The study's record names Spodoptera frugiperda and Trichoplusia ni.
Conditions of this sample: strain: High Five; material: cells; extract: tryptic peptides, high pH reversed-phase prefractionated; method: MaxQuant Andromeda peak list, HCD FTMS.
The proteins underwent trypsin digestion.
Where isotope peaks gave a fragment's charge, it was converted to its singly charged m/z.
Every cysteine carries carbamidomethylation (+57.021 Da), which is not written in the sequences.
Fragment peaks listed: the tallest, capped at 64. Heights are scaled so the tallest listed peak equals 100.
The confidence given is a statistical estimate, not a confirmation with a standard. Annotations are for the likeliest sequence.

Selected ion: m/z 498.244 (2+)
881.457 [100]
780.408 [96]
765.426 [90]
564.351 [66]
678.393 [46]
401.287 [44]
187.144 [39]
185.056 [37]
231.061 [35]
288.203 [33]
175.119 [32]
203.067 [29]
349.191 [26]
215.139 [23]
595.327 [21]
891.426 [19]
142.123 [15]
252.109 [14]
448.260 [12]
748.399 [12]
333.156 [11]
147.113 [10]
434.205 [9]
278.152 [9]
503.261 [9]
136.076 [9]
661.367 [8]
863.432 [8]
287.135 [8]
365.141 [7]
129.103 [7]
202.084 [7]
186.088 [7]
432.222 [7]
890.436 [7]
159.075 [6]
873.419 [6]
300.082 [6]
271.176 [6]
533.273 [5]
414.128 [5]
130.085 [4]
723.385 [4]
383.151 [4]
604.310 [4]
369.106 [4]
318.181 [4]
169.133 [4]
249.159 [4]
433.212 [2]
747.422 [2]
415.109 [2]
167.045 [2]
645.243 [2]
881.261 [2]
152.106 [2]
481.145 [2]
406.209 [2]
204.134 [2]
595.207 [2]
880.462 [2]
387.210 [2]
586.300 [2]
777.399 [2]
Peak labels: 175.119 -> y1 +R | 288.203 -> y2 +L | 401.287 -> y3 +L | 564.351 -> y4 +Y | 678.393 -> y5 +N | 765.426 -> y6 +S | 231.061 -> b2 +DD | 271.176 -> y2-NH3 | 661.367 -> y5-NH3 | 747.422 -> y6-H2O | 748.399 -> y6-NH3 | 863.432 -> y7-NH3 | 432.222 -> y7-NH3^2 | 300.082 -> b3-H2O | 414.128 -> b4-H2O | 415.109 -> b4-NH3 | 203.067 -> a2 | 202.084 -> int. SN | 136.076 -> Y immonium
Best hit: DDSNYLLR - 99%
Theoretical neutral mass: 994.4720 Da; Share of listed intensity explained: 44%; Residues the ladder does not order: none